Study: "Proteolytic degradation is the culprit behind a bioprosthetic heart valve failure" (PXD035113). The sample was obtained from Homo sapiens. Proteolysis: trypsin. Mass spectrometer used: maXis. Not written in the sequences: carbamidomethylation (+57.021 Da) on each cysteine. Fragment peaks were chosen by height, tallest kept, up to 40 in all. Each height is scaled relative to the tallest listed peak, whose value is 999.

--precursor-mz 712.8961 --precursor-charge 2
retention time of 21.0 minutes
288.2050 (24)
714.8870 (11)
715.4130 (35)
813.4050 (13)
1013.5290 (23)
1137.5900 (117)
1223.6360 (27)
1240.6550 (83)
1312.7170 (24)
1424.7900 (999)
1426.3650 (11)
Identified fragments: 288.2050 [y2], 715.4130 [y6], 1240.6550 [y11], 1137.5900 [b11], 1223.6360 [y11-17], 1424.7900 [precursor]
Ranked matches:
1) LAPLAEDVRGN[+0.9840]LR - strong
Mods: deamidation on N11
Matched intensity: 94%
Protein's organism: Homo sapiens
Neutral mass: 1423.778 Da
Order not fixed by the main ion series: L1-A2, P3-D7, V8-N11, L12-R13